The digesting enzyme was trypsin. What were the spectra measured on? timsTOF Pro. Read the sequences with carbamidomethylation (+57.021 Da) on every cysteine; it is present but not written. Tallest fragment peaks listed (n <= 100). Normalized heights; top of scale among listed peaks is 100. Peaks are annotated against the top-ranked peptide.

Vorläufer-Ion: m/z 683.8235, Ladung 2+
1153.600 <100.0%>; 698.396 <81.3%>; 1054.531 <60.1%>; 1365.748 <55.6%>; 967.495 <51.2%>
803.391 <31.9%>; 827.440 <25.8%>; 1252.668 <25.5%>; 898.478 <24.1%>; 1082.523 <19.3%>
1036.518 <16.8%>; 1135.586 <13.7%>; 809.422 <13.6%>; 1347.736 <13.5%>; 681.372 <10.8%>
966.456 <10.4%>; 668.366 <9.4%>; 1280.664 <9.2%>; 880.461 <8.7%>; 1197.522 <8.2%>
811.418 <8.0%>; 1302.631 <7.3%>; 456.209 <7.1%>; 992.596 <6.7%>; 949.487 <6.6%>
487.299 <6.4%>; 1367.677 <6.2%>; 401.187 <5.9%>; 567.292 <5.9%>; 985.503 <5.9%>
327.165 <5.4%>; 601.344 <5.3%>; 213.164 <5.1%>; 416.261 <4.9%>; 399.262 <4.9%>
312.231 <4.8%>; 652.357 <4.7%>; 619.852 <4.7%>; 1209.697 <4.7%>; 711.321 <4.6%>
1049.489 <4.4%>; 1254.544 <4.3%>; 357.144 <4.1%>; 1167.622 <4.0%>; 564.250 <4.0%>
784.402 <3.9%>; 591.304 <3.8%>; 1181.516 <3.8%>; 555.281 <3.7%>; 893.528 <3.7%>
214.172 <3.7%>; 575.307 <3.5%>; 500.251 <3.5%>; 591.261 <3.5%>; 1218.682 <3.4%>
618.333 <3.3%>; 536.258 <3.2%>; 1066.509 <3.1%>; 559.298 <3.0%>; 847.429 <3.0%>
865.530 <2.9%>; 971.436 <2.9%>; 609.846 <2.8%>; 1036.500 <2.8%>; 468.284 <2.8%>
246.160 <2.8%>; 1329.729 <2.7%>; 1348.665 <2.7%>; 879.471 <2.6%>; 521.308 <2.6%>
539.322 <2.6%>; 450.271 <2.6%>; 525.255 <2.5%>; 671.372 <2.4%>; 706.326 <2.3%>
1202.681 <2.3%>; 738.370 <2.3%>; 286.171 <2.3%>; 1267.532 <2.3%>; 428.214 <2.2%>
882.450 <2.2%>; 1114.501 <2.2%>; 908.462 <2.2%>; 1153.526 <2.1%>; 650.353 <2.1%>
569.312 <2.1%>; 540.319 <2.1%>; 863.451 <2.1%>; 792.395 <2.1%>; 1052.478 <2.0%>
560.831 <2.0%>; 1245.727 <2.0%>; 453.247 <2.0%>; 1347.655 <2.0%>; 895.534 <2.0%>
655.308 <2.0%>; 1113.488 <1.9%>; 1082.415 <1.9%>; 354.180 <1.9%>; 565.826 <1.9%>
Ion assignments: y7 803.391 | y8 966.456 | b4 401.187 | y9-CH4SO 1049.489 | b5 564.250 | y5 591.304 | b5-CH4SO 500.251 | a5 536.258 | y9 iso1 1114.501 | y11++ 655.308 | y9 1113.488
Best candidate: GPVM(ox)YPDEVTSR
How sure: probable
Molecular formula: C58H91N15O21S | Theoretical neutral mass: 1365.6235 Da | Error: +6.6 ppm